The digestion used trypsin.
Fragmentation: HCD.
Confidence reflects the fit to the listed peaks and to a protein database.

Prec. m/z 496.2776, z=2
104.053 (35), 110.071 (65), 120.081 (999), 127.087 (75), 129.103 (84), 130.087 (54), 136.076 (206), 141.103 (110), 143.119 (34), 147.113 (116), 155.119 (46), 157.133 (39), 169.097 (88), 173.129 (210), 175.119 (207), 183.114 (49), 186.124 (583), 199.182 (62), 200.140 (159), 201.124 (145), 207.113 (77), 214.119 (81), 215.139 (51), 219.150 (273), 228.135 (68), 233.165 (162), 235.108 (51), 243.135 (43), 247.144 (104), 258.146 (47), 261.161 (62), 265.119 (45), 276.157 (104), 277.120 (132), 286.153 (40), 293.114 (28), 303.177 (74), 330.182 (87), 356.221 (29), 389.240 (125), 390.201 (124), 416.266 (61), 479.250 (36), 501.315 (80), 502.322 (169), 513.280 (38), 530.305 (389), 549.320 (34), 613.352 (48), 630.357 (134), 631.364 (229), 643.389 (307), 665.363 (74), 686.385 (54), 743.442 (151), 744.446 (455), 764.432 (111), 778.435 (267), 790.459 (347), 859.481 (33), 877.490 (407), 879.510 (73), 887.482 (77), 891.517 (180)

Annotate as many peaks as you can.
147.113 y1, 276.157 y2, 389.240 y3, 502.322 y4, 631.364 y5, 778.435 y6, 877.490 y7, 214.119 b2, 129.103 y1-H2O, 130.087 y1-NH3, 258.146 y2-H2O, 613.352 y5-H2O, 859.481 y7-H2O, 186.124 a2, 356.221 internal-EII, 390.201 internal-FEI, 120.081 imm(F)

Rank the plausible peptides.
NVFEIIEK, 99%

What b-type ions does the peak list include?
b2.

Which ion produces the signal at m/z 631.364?
m/z 631.364 corresponds to y5, i.e. the last 5 residues (EIIEK), charge 1+.

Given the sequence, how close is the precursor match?
Error +2.1 ppm vs. calculated m/z 496.2766.

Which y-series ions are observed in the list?
y1, y2, y3, y4, y5, y6 and y7.